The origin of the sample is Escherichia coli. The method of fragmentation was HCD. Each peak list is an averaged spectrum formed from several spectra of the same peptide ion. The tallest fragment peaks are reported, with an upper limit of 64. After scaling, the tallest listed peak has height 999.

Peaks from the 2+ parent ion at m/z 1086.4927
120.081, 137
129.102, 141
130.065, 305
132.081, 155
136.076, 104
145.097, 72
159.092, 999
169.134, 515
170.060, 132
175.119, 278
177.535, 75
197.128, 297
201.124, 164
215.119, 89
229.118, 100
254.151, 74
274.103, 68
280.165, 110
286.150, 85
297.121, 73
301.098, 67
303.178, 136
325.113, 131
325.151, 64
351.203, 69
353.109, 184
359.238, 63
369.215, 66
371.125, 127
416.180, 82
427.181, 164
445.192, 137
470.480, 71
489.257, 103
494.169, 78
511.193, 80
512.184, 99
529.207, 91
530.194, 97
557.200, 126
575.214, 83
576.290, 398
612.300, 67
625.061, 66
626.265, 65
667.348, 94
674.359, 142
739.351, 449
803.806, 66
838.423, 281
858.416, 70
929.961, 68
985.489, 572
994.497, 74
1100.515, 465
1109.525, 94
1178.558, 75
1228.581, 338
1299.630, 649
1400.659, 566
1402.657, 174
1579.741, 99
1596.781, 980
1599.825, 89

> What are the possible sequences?
W[Nitro]ADGTPVTAQDFVYSWQR
Confidence: 99%
Other contenders: none

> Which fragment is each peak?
[(159.092, "immonium W"), (1596.781, "y13"), (985.489, "y7"), (1400.659, "y11"), (169.134, "internal PV-CO"), (1100.515, "y8"), (739.351, "y5"), (576.290, "y4"), (1228.581, "y9"), (197.128, "internal PV"), (838.423, "y6"), (175.119, "y1"), (201.124, "internal VT"), (120.081, "immonium F"), (303.178, "y2"), (136.076, "immonium Y"), (489.257, "y3"), (1579.741, "y13-NH3"), (286.150, "y2-NH3"), (416.180, "internal TAQD"), (274.103, "internal DGT"), (612.300, "internal PVTAQD"), (369.215, "internal PVTA")]

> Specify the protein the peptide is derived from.
Periplasmic murein peptide-binding protein MppA (mppA, P77348), residues 104 to 121.

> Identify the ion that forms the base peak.
m/z 159.092 represents immonium W, namely the immonium ion of tryptophan.

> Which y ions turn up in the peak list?
y1, y2, y3, y4, y5, y6, y7, y8, y9, y11 and y13.